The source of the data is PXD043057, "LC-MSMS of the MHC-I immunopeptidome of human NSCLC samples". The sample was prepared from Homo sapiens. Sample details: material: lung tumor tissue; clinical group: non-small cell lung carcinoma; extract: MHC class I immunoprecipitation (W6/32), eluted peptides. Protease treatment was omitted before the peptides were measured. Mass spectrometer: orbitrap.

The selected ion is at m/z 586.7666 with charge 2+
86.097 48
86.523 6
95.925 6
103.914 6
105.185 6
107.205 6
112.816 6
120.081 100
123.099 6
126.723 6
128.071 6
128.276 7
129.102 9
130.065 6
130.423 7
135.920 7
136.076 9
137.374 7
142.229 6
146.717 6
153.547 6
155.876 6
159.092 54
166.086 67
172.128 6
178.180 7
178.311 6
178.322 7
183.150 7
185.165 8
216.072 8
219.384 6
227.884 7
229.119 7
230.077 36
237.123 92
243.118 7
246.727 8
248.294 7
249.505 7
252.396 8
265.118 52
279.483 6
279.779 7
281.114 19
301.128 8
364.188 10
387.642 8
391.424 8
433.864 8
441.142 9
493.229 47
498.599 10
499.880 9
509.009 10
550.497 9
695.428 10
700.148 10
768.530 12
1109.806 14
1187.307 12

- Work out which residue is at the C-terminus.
  Phenylalanine, written F.

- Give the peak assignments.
  166.086 (y1), 281.114 (y2), 265.118 (b2), 364.188 (b3), 493.229 (b4), 237.123 (a2), 229.119 (internal VE), 230.077 (internal ND), 301.128 (internal WN), 120.081 (imm(F)), 136.076 (imm(Y)), 159.092 (imm(W))

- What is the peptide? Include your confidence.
  TYVEVWNDF
Confidence: almost certain

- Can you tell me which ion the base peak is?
  What appears at m/z 120.081 is imm(F), namely the immonium ion of phenylalanine.